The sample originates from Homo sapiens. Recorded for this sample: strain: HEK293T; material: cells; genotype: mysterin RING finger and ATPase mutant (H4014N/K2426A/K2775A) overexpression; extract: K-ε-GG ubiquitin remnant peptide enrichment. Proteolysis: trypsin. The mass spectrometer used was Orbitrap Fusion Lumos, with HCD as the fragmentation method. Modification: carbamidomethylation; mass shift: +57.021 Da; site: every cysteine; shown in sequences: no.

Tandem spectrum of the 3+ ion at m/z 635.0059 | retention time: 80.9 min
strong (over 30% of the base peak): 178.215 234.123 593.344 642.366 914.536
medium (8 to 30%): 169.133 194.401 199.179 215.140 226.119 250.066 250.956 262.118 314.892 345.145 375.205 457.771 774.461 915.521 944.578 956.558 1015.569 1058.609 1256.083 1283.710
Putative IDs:
  NFLMNPQNGLK[+114.0429]IRPF, probability 0.90
Modified residues: a diglycine remnant of ubiquitin on K11
Molecular formula: C86H135N25O22S
Precursor error: +1.3 ppm
Explained intensity: 38%
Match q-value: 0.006
Protein match: Ubiquitin-like domain-containing CTD phosphatase 1 (UBLCP1, Q8WVY7)
Protein positions: 257-271
Protein's organism: Homo sapiens
Stretches of unproven order: N1-F2, M4-N5, P6-Q7, G9-L10, K11-F15
Ions assigned:
y5	774.461
y7	944.578
y8	1058.609
y10	1283.710
y10++	642.366
b2	262.118
b3	375.205
a2	234.123